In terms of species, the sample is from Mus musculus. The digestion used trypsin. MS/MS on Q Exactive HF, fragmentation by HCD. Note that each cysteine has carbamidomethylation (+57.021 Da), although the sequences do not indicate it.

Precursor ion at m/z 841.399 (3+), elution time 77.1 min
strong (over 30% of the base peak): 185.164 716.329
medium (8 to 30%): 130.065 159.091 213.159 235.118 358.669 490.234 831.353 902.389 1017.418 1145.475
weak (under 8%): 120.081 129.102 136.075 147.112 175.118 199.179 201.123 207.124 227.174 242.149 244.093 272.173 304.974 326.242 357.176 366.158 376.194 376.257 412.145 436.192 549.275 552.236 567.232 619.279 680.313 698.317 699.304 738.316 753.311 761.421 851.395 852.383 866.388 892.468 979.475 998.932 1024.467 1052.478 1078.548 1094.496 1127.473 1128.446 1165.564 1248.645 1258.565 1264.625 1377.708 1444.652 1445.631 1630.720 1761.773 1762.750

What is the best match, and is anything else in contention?
VLLSNPHMWWLQDADPENNSR
Probability correct: 99%

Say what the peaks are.
y1 +R (175.12); y3 +NS (376.19); y4 +N (490.23); y5 +E (619.28); y6 +P (716.33); y6++ (358.67); y7 +D (831.35); y8 +A (902.39); y9 +D (1017.42); y10 +Q (1145.48); y11 +L (1258.57); y12 +W (1444.65); y13 +W (1630.72); y14 +M (1761.77); b2 +VL (213.16); b3 +L (326.24); b7 (761.42); b8 +M (892.47); b9 +W (1078.55); b10 +W (1264.63); b11 +L (1377.71); y6-H2O (698.32); y6-NH3 (699.30); y10-H2O (1127.47); y10-NH3 (1128.45); a2 (185.16); internal LL-CO (199.18); internal LS (201.12); internal PH-CO (207.12); internal LL (227.17); internal PH (235.12); internal LQ (242.15); internal QD (244.09); internal LQD (357.18); internal PHM (366.16); internal SNPH (436.19); internal PHMW (552.24); internal PHMWW (738.32); internal PHMWWL (851.40); Imm-W (159.09)

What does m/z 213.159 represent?
The signal at m/z 213.159 is annotated b2: the first 2 residues (VL), charge 1+.

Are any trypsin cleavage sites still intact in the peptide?
Count: 0.